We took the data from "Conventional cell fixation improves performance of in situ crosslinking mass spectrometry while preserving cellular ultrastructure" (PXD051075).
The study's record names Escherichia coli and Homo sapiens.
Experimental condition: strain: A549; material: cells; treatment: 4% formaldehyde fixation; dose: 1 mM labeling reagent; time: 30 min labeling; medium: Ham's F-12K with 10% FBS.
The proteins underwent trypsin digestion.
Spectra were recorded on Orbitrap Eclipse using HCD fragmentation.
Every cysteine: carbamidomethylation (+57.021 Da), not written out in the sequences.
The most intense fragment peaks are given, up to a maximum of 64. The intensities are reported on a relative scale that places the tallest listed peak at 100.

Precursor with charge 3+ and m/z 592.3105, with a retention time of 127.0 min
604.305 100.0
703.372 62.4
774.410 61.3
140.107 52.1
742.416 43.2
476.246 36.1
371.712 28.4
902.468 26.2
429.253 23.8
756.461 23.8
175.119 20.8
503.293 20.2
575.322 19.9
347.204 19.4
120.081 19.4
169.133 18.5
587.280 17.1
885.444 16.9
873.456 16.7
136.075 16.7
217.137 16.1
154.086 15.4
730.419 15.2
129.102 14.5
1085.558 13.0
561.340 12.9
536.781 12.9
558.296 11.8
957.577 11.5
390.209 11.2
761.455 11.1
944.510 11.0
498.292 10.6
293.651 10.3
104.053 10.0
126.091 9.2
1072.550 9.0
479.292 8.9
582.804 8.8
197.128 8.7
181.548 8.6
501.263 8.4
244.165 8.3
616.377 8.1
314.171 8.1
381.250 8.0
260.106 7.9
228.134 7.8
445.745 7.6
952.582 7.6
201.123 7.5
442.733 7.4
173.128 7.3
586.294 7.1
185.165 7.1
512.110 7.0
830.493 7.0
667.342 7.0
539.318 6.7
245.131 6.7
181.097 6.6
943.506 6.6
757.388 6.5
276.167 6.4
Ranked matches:
1. MLK(prop)EK(prop)MQAVQEATR	fair
Observed mass: 1773.910 Da
Annotation: 175.119 -> y1 +R, 276.167 -> y2 +T, 347.204 -> y3 +A, 476.246 -> y4 +E, 604.305 -> y5 +Q, 703.372 -> y6 +V, 774.410 -> y7 +A, 902.468 -> y8 +Q, 245.131 -> b2 +ML, 429.253 -> b3 +K(prop), 558.296 -> b4 +E, 742.416 -> b5 +K(prop), 371.712 -> b5++, 873.456 -> b6 +M, 501.263 -> b7++ +Q, 1072.550 -> b8 +A, 536.781 -> b8++, 586.294 -> y5-H2O, 587.280 -> y5-NH3, 293.651 -> y5-H2O++, 757.388 -> y7-NH3, 885.444 -> y8-NH3, 442.733 -> y8-H2O++, 217.137 -> a2, 228.134 -> internal-VQ, 260.106 -> internal-MQ, 314.171 -> internal-K(prop)E, 498.292 -> internal-K(prop)EK(prop), 104.053 -> M immonium